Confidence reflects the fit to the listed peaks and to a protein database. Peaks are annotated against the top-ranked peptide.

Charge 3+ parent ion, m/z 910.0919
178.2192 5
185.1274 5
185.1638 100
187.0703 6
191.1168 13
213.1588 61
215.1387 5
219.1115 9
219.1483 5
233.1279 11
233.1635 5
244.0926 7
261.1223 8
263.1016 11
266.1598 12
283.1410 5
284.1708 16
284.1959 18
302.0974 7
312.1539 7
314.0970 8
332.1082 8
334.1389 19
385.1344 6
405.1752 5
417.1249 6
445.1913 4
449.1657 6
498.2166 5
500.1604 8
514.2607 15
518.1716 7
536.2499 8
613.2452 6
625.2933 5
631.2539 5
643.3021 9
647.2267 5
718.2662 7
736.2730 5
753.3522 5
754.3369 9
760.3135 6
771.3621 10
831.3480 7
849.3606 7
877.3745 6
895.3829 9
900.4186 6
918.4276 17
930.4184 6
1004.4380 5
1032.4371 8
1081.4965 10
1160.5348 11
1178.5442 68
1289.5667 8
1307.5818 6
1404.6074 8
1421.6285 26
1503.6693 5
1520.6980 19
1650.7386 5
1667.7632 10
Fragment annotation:
a2 185.16
y9 1178.54
b2 213.16
y11 1421.63
y12 1520.70
int AFD 334.14
b3 284.20
y7 918.43
y2 284.17
y4 514.26
int AF-CO 191.12
y2-H2O 266.16
int PY-CO 233.13
int FD 263.10
y9-H2O 1160.53
y8 1081.50
y13 1667.76
y6 771.36
y5 643.30
int AF 219.11
y6-NH3 754.34
y11-NH3 1404.61
y10-H2O 1289.57
int DDT 332.11
int PYFQ 536.25
int PY 261.12
int DDT-H2O 314.10
int NE 244.09
int DAD 302.10
int DA 187.07
int FDAD 449.17
b9-H2O 930.42
int DADD 417.12
y7-H2O 900.42
y10 1307.58
y12-NH3 1503.67
int TL 215.14
y5-H2O 625.29
int FQE 405.18
y13-NH3 1650.74
int IA 185.13
y6-H2O 753.35
int DDTL 445.19
Candidate: VIAFDADDTLFVNEPYFQETEHK
Certainty: 0.99
Theoretical neutral mass: 2727.2704 Da
Share of listed intensity explained: 83%
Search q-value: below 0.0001
Source protein: Haloacid dehalogenase domain protein hydrolase (Fjoh_0862, A5FLL7)
Protein's organism: Flavobacterium johnsoniae
Neutral mass: 2727.254 Da
Order taken from the database: V1-I2, F4-L10, T20-E21, H22-K23

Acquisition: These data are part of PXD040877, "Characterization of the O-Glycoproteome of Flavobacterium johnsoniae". Sample organism: Flavobacterium johnsoniae UW101. Sample details: strain: UW101; material: soluble fraction; extract: SDS-PAGE gel bands, trypsin digest. The protease used was trypsin. Instrument = Orbitrap Fusion Lumos.